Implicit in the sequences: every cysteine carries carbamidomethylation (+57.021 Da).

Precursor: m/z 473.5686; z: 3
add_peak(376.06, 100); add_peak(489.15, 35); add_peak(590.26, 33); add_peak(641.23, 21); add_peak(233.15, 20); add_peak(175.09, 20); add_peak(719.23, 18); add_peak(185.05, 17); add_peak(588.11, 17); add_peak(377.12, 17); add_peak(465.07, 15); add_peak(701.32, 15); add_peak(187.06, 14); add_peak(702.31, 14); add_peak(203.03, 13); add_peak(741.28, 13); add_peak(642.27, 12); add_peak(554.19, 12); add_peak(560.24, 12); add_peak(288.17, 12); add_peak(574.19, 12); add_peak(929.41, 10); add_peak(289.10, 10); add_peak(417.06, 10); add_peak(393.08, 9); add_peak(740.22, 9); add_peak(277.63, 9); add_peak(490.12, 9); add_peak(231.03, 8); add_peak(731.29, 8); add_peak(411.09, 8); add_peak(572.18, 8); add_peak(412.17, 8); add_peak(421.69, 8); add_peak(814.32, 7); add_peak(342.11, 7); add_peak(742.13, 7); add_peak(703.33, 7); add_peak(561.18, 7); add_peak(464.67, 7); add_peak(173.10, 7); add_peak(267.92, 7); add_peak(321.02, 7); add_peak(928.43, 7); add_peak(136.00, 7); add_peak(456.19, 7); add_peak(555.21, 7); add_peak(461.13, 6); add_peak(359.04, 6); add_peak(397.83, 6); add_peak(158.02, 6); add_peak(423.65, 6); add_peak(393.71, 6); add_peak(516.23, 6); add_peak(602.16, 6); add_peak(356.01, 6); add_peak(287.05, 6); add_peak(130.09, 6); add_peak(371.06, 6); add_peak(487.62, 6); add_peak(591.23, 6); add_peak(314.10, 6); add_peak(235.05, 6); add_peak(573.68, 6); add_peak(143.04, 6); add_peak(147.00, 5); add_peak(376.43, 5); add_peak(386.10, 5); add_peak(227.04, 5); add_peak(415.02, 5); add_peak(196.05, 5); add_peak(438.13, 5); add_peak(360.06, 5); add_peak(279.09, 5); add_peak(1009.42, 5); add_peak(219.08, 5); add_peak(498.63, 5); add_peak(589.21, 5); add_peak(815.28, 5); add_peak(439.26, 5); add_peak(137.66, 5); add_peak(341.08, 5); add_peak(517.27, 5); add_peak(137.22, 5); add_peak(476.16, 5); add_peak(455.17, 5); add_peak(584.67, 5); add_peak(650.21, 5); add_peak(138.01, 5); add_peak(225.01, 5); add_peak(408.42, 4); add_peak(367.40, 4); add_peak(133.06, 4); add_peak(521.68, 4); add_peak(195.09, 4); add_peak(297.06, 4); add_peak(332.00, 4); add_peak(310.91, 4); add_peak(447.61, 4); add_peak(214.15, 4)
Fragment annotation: 175.09 [y1 +R], 288.17 [y2 +L], 417.06 [y3 +E], 554.19 [y4 +H], 277.63 [y4 2+], 641.23 [y5 +S], 740.22 [y6 +V], 928.43 [y8 +ST], 465.07 [y8 2+], 231.03 [b2 +DD], 560.24 [b5-H2O], 203.03 [a2]
Candidates, best first:
- DDFLSTVSHELR - 99%
Molecular formula: C61H95N17O22 | Theoretical neutral mass: 1417.6838 Da | Precursor mass error: +0.1 ppm | Backbone bonds with an ion: 8 of 11 | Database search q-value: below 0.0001 | Protein: histidine kinase (Tery_4749, Q10VL9) | Protein positions: 563-574 | Taxon: Trichodesmium erythraeum | Measured neutral mass: 1417.684 Da | Residues the ladder does not order: F3-L4, S5-T6

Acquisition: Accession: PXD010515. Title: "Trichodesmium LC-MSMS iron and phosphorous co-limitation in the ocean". The sample was taken from Trichodesmium erythraeum IMS101. Conditions of this sample: strain: IMS101. Digested with trypsin. Data acquired on Orbitrap Fusion. Fragment m/z values are accurate only to about 0.5.